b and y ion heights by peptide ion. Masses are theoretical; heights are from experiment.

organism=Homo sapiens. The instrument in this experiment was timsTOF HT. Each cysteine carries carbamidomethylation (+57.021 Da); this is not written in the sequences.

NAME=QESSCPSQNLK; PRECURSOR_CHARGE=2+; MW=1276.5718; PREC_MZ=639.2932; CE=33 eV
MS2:
#1 (345.140, 0.39) (b3)
#2 (374.240, 1.00) (y3)
#3 (432.173, 0.64) (b4)
#4 (502.298, 0.99) (y4)
#5 (686.383, 0.67) (y6)
#6 (846.414, 0.41) (y7)
#7 (933.446, 0.34) (y8)
#8 (1018.389, 0.40) (b9)
#9 (1020.478, 0.61) (y9)
$$$$

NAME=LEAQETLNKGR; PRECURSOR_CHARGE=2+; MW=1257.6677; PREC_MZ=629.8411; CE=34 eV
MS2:
#1 (243.134, 0.46) (b2)
#2 (360.235, 0.59) (y3)
#3 (474.278, 1.00) (y4)
#4 (587.362, 0.71) (y5)
#5 (688.410, 0.43) (y6)
#6 (817.453, 0.55) (y7)
#7 (945.511, 0.51) (y8)
#8 (1016.548, 0.69) (y9)
#9 (1145.591, 0.88) (y10)
$$$$

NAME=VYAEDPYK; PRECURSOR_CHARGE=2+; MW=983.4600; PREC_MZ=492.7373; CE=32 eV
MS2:
#1 (263.139, 0.25) (b2)
#2 (310.176, 0.58) (y2)
#3 (407.229, 0.15) (y3)
#4 (522.256, 0.24) (y4)
#5 (578.246, 0.33) (b5)
#6 (651.298, 0.34) (y5)
#7 (722.336, 1.00) (y6)
#8 (885.399, 0.20) (y7)
$$$$

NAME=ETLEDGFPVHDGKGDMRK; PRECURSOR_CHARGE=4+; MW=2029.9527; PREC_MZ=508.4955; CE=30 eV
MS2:
#1 (434.254, 1.00) (y3)
#2 (522.256, 0.55) (y9 2+)
#3 (606.303, 0.26) (y5)
#4 (620.317, 0.61) (y11 2+)
#5 (791.419, 0.59) (y7)
#6 (889.394, 0.29) (b8)
#7 (906.446, 0.39) (y8)
#8 (1043.505, 0.19) (y9)
$$$$

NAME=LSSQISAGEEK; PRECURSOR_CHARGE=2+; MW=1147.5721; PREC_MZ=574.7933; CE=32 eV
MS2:
#1 (416.214, 0.34) (b4)
#2 (529.298, 0.54) (b5)
#3 (533.257, 0.59) (y5)
#4 (620.289, 1.00) (y6)
#5 (733.373, 0.78) (y7)
#6 (948.463, 0.62) (y9)
#7 (1035.495, 0.22) (y10)
$$$$

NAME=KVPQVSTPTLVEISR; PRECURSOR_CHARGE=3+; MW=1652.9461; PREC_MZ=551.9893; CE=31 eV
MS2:
#1 (375.235, 0.83) (y3)
#2 (453.282, 1.00) (b4)
#3 (457.769, 0.51) (y8 2+)
#4 (504.278, 0.25) (y4)
#5 (526.311, 0.42) (b10 2+)
#6 (552.350, 0.34) (b5)
#7 (603.346, 0.47) (y5)
#8 (639.382, 0.28) (b6)
#9 (716.430, 0.13) (y6)
#10 (740.424, 0.43) (b14 2+)
#11 (740.430, 0.46) (b7)
#12 (817.478, 0.44) (y7)
#13 (914.531, 0.27) (y8)
#14 (938.531, 0.33) (b9)
#15 (1051.615, 0.39) (b10)
$$$$

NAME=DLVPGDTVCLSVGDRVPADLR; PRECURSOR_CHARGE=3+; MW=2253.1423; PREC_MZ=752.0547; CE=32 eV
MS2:
#1 (229.118, 0.87) (b2)
#2 (328.187, 1.00) (b3)
#3 (729.380, 0.35) (y13 2+)
#4 (829.438, 0.29) (y15 2+)
#5 (886.952, 0.31) (y16 2+)
#6 (915.462, 0.36) (y17 2+)
#7 (963.989, 0.56) (y18 2+)
#8 (1013.523, 0.26) (y19 2+)
$$$$

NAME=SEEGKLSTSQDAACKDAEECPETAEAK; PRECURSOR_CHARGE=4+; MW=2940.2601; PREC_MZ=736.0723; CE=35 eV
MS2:
#1 (373.190, 1.00) (y7 2+)
#2 (617.283, 0.61) (b12 2+)
#3 (731.357, 0.57) (b7)
#4 (745.373, 0.31) (y7)
#5 (854.378, 0.48) (b16 2+)
#6 (854.861, 0.56) (y15 2+)
#7 (905.403, 0.39) (y8)
#8 (919.437, 0.20) (b9)
#9 (947.893, 0.56) (y17 2+)
#10 (954.418, 0.45) (b18 2+)
#11 (1018.939, 0.49) (b19 2+)
#12 (1149.479, 0.42) (y21 2+)
#13 (1163.489, 0.14) (y10)
$$$$

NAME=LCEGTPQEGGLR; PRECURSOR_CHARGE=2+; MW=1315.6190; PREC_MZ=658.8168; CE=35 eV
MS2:
#1 (274.122, 0.45) (b2)
#2 (658.286, 1.00) (b6)
#3 (659.347, 0.80) (y6)
#4 (756.400, 0.45) (y7)
#5 (857.448, 0.67) (y8)
#6 (914.469, 0.61) (y9)
#7 (1043.512, 0.38) (y10)
#8 (1203.542, 0.38) (y11)
$$$$

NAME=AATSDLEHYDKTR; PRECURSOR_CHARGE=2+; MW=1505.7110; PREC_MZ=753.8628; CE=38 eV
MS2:
#1 (276.167, 0.34) (y2)
#2 (446.188, 0.66) (b5)
#3 (519.289, 0.53) (y4)
#4 (682.352, 0.49) (y5)
#5 (688.315, 0.39) (b7)
#6 (819.411, 0.37) (y6)
#7 (948.453, 0.41) (y7)
#8 (1176.564, 1.00) (y9)
#9 (1263.596, 0.31) (y10)
$$$$